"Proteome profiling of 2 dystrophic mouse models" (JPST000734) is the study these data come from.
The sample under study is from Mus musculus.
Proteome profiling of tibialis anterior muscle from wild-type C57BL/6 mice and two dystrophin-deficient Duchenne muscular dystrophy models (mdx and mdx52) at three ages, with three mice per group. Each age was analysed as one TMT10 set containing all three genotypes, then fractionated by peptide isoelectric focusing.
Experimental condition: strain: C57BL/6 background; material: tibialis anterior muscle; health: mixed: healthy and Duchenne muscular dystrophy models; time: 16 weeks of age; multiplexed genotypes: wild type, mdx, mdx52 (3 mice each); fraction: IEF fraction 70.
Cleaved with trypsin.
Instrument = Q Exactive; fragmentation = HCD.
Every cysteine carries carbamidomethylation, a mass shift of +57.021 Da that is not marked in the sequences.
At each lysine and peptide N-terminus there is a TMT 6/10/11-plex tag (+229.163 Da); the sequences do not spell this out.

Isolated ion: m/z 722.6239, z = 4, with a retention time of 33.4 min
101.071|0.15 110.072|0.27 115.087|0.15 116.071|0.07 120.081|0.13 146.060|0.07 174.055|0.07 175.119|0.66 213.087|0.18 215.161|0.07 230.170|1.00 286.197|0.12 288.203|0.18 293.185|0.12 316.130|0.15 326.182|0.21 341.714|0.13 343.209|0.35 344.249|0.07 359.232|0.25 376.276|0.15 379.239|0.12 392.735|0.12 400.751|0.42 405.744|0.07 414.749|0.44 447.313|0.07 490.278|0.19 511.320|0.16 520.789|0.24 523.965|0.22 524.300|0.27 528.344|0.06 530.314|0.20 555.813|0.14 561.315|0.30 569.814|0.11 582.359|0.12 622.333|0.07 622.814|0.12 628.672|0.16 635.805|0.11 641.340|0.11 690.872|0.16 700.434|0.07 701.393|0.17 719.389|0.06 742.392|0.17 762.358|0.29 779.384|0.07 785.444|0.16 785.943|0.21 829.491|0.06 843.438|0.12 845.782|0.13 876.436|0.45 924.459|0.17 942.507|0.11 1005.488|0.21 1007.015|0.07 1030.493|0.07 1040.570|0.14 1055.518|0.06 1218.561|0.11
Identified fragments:
175.12	y1+ +R
343.21	y3+ +PA
490.28	y4+ +F
561.32	y5+ +A
779.38	y6+ +W(+31.99)
876.44	y7+ +P
1005.49	y8+ +E
924.46	y14++
1030.49	y16++ +PD
528.34	b3+ +RAA
700.43	b5+ +AT
414.75	b6++ +Q
1040.57	b8+ +PD
520.79	b8++
785.44	b11++ +GKD
523.97	b11+++
326.18	y3-NH3+
762.36	y6-NH3+
511.32	b3-NH3+
582.36	b4-NH3+
341.71	b5-H2O++
405.74	b6-H2O++
213.09	PD internal
316.13	PW(+31.99) internal
530.31	DGK internal
742.39	PDGKD internal
843.44	PDGKDT internal
101.07	imm(Q)
120.08	imm(F)
230.17	cleaved tag
524.30	b11+++ iso1
785.94	b11++ iso1
Peptide call: RAAATQPDGKDTPDEPW(+31.99)AFPAR
Match confidence: 90%
Not ruled out: none
Mass error: -0.0 ppm
Bonds covered: 12 of 21
From protein: Staphylococcal nuclease domain-containing protein 1 (Snd1, Q78PY7)
Organism: Mus musculus